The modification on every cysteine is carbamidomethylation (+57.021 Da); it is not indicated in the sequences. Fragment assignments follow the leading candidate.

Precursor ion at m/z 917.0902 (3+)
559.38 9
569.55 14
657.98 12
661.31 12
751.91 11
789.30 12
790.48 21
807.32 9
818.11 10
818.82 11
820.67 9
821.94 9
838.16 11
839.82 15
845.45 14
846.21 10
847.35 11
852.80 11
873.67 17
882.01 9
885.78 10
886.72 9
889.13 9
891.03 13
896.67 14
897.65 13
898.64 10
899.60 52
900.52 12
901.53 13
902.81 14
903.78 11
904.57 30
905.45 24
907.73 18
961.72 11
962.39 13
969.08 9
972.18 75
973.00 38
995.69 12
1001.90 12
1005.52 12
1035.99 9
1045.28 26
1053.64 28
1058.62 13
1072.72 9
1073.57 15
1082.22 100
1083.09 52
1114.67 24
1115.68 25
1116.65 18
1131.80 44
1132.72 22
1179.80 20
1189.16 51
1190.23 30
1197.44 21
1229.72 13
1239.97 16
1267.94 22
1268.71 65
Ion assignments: {"661.31": "y7", "847.35": "y8", "1114.67": "y11", "972.18": "y18++", "1053.64": "y19++", "1082.22": "y20++", "1131.80": "y21++", "1239.97": "y23++", "904.57": "y9 or b9", "1189.16": "y22++ or b23++"}
Rank 1: LTGTDVGYPGGFWFDPLGWGSGSPEK and a sodium ion in place of a proton (+21.982 Da), position not fixed by the fragments [about even, 40%]

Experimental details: The sample was obtained from Ceratopteris richardii. Frozen fronds powdered, extracted in Tris/NaCl/NP40 buffer, fractionated by SEC (BioSep SEC-s4000), SP3 bead digestion with trypsin, C18 desalting, Orbitrap Fusion data-dependent CID, 75 min gradient. The peptides result from digestion with trypsin. Spectra were acquired on Orbitrap Fusion. MS2 resolution: low (0.5 m/z tolerance).